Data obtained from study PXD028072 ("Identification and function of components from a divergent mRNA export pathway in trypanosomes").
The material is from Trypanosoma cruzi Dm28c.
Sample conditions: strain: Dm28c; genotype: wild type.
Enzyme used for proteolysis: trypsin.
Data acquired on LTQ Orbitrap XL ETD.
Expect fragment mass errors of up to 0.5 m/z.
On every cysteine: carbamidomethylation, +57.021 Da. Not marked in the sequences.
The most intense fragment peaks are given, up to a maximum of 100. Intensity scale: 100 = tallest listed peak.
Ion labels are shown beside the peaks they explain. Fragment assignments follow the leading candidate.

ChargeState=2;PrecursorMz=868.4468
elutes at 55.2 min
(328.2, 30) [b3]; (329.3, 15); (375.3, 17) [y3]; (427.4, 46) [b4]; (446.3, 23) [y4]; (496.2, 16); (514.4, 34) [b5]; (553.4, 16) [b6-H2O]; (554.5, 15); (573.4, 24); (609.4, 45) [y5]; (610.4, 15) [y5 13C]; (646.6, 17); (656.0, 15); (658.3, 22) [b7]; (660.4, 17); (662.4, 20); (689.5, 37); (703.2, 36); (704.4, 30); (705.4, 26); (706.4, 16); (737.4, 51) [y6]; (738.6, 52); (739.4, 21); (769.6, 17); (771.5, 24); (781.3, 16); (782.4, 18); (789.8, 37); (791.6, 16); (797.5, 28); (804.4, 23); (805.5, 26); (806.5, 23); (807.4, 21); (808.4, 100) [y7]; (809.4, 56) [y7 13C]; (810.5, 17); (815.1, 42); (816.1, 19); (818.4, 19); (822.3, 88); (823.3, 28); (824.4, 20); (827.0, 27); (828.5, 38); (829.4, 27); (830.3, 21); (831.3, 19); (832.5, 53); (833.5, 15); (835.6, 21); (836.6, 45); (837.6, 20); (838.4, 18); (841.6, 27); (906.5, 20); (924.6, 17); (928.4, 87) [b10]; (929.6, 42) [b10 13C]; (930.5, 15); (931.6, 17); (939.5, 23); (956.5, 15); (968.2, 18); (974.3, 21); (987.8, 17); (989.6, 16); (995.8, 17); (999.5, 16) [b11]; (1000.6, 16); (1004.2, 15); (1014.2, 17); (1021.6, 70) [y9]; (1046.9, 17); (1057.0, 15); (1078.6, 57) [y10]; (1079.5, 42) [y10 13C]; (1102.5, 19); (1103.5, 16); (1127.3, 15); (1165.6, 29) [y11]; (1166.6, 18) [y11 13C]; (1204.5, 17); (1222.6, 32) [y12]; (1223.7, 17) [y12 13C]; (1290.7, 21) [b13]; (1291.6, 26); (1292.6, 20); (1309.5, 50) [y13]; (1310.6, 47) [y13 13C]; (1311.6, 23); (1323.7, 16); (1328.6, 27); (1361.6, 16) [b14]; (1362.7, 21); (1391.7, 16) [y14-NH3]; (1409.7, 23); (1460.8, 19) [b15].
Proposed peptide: (+27.99)-TVVVSGSGNVAQYAVEK (prob. 80%) or T(+27.99)VVVSGSGNVAQYAVEK (prob. 10%)
The site of the modification is ambiguous.
Protein's organism: Trypanosoma cruzi
Precursor neutral mass: 1734.879 Da